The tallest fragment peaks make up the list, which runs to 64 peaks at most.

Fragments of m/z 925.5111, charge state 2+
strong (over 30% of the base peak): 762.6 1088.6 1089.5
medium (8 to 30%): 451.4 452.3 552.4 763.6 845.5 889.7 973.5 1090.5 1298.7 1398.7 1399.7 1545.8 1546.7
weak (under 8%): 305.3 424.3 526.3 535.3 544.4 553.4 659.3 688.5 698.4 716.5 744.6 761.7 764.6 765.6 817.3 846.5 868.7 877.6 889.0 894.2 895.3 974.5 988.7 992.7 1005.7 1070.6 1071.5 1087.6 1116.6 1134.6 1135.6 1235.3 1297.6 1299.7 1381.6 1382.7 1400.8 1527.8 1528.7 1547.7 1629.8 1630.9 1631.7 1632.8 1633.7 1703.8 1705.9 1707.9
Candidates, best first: {"(itraq8)-FTYEQDPITK(itraq8)": "high"}
Molecular formula: C71[13C]14H132N18[15N]2O25 | Calculated mass: 1849.0083 Da | Mass error: -0.3 ppm | Intensity explained: 68% | Backbone bonds with an ion: 8 of 9 | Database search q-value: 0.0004
Identified fragments:
m/z 451.4: y1
m/z 552.4: y2
m/z 762.6: y4
m/z 877.6: y5
m/z 1005.7: y6
m/z 1134.6: y7
m/z 1398.7: y9
m/z 452.3: b1
m/z 553.4: b2
m/z 716.5: b3
m/z 845.5: b4
m/z 973.5: b5
m/z 1088.6: b6
m/z 1298.7: b8
m/z 744.6: y4-18
m/z 988.7: y6-17
m/z 1116.6: y7-18
m/z 698.4: b3-18
m/z 1070.6: b6-18
m/z 424.3: a1
m/z 688.5: a3
m/z 763.6: y4 iso1
m/z 846.5: b4 iso1
m/z 974.5: b5 iso1
m/z 1089.5: b6 iso1
m/z 1135.6: y7 iso1
m/z 1299.7: b8 iso1

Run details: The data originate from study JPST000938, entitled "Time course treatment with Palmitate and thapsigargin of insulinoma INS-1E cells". The sample was sourced from Rattus rattus. The sample: material: INS-1E insulinoma cells; strain: INS-1E. Digestion was done with trypsin. Measured on LTQ Orbitrap Velos (CID). MS2 resolution: low (0.5 m/z tolerance).